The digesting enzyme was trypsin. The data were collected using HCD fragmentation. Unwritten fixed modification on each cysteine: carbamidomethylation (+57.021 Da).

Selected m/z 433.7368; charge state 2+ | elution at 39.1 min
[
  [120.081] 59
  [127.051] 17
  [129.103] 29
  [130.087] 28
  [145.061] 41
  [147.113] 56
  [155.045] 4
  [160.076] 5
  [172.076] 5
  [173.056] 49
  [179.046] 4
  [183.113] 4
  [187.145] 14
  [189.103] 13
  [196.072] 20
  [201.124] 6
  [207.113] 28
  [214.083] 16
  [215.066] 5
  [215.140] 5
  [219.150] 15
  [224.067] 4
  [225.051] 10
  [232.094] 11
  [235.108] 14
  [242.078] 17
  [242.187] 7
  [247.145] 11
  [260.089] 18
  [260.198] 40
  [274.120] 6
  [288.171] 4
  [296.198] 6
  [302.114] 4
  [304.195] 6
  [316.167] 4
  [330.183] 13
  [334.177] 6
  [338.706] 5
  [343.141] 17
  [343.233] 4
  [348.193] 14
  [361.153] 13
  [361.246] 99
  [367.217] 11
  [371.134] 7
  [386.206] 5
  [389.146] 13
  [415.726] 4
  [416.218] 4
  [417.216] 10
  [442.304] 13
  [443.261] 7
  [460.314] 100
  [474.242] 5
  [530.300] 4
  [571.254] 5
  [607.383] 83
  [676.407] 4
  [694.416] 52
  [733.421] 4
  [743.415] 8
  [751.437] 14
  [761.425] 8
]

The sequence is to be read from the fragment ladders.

Precursor (2+) at m/z 433.7368: neutral mass 865.459 Da.

The y series is read from the C-terminus and starts from water plus a proton (19.018):
y1 147.113: +128.095 = K
y2 260.198: +113.085 = L/I
y3 361.246: +101.048 = T
y4 460.314: +99.068 = V
y5 607.383: +147.069 = F
y6 694.416: +87.033 = S
y7 751.437: +57.021 = G
MH+ exceeds the last y ion by 115.03, corresponding to D

b series, read from the N-terminus, beginning at a proton (1.007):
b2 173.056: +172.049 = perhaps D + G (order unknown)
b3 260.089: +87.033 = S

The spectrum is assigned to DGSFVTLK, calculated mass 865.455 Da. Note that the steps do not separate L from I.

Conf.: confident
Ion assignments:
imm F: 120.08
y1-H2O: 129.10
y1-NH3: 130.09
a2: 145.06
y1: 147.11
b2-H2O: 155.05
b2: 173.06
int. VT-H2O: 183.11
int. TL-CO: 187.15
int. VT: 201.12
int. SF-CO: 207.11
int. TL: 215.14
int. FV-CO: 219.15
a3: 232.09
int. SF: 235.11
b3-H2O: 242.08
y2-H2O: 242.19
int. FV: 247.15
b3: 260.09
y2: 260.20
y5^2: 304.20
int. SFV-H2O: 316.17
int. FVT-H2O: 330.18
int. SFV: 334.18
y6-H2O^2: 338.71
y3-H2O: 343.23
int. FVT: 348.19
y3: 361.25
y7-H2O^2: 367.22
b4-H2O: 389.15
y4-H2O: 442.30
y4: 460.31
y5: 607.38
y6-H2O: 676.41
y6: 694.42
y7-H2O: 733.42
y7: 751.44